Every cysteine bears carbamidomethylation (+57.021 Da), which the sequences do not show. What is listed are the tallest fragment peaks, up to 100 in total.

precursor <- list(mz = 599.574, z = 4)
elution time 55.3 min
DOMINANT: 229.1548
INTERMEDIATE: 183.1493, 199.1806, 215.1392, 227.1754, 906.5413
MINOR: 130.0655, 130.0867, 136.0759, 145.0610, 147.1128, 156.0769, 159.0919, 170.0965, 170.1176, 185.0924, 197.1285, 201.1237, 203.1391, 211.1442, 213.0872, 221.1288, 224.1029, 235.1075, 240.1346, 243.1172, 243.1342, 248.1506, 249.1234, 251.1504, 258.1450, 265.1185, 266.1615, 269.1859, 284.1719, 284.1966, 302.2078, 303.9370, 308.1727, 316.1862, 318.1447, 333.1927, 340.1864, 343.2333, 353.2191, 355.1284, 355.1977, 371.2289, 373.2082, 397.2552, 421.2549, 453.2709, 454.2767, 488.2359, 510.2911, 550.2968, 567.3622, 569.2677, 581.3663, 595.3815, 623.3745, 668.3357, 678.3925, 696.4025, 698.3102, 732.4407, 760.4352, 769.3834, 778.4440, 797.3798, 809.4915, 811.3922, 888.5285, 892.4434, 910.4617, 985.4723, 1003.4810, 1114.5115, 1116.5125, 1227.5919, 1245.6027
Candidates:
  IEGSSSHLVTFSMLPLEIGLHK - secure, 99%
Molecular formula: C108H175N27O32S
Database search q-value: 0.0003
From protein: Complement C5 (C5, A0A9L0RMF3)
Observed mass: 2394.267 Da
Identified fragments: 130.0867 (y1-NH3); 147.1128 (y1); 215.1392 (a2); 243.1342 (b2); 266.1615 (y2-H2O); 284.1719 (y2); 284.1966 (IGL internal); 308.1727 (GLH internal); 340.1864 (PLE internal); 397.2552 (y3); 421.2549 (IGLH internal); 453.2709 (LPLE internal); 454.2767 (y4); 510.2911 (PLEIG internal); 567.3622 (y5); 623.3745 (PLEIGL internal); 678.3925 (y6-H2O); 696.4025 (y6); 698.3102 (b7); 809.4915 (y7); 811.3922 (b8); 888.5285 (y8-H2O); 892.4434 (b9-H2O); 906.5413 (y8); 910.4617 (b9); 1227.5919 (b12-H2O); 1245.6027 (b12)

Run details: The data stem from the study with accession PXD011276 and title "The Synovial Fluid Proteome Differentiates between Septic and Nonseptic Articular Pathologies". This sample is of Equus caballus origin. Experimental condition: material: synovial fluid; health: osteochondrosis; extract: ProteoMiner low-abundance protein enrichment, on-bead tryptic digest. Proteins were digested with trypsin. The instrument in this experiment was Q Exactive.